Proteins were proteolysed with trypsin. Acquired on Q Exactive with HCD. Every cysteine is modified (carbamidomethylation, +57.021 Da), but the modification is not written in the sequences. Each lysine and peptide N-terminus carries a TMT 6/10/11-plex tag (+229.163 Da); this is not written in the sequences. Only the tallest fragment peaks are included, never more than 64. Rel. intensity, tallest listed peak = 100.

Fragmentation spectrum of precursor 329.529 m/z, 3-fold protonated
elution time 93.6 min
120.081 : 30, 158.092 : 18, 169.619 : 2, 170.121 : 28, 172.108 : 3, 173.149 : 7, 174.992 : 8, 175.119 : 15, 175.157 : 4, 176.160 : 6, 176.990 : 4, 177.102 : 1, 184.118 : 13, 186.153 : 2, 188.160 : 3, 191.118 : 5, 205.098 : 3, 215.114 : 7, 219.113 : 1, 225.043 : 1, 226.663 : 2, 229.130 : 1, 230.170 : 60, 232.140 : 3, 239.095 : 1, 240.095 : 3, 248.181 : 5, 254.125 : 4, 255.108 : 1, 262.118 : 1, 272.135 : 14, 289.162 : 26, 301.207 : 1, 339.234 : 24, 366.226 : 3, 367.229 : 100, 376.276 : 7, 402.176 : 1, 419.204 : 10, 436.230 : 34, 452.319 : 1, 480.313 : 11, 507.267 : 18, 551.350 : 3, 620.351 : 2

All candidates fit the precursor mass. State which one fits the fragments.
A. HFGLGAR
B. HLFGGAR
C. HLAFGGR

Option C, HLAFGGR. b and y ions matched in the spectrum: 4 for A, 6 for B and 10 for C.

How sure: 99%
Fragment matches: 175.119 y1; 232.140 y2; 289.162 y3; 436.230 y4; 507.267 y5; 620.351 y6; 367.229 b1; 184.118 b1²⁺; 480.313 b2; 551.350 b3; 158.092 y1-NH3; 215.114 y2-NH3; 272.135 y3-NH3; 419.204 y4-NH3; 339.234 a1; 452.319 a2; 177.102 int FG-CO; 191.118 int AF-CO; 205.098 int FG; 219.113 int AF; 262.118 int FGG; 120.081 imm(F); 230.170 whole tag